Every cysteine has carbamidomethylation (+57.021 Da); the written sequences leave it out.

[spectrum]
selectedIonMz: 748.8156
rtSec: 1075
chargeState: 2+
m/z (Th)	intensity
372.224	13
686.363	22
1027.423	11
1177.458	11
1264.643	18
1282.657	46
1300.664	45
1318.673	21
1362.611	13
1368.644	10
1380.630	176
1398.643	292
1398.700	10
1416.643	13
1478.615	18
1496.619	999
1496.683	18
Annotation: 372.224 [y3], 1177.458 [y10], 686.363 [b6-H3PO4], 1027.423 [b9-H3PO4], 1496.619 [p]
Peptide call: RYPS[+79.9663]SISSS[+79.9663]PQK
Conf.: 0.25
Other contenders: RYPSS[+79.9663]ISSS[+79.9663]PQK (0.20); RYPSSIS[+79.9663]SS[+79.9663]PQK (0.05); RYPS[+79.9663]SISS[+79.9663]SPQK (0.05)
Positional isomers that this scan does not fully resolve.

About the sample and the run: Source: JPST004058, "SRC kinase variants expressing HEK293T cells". The origin of the sample is Homo sapiens. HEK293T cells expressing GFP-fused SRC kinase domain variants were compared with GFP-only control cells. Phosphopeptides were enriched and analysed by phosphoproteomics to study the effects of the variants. Sample details: strain: HEK293T; material: cell lysate; extract: TiO2 phosphopeptide enrichment. The protease here was trypsin.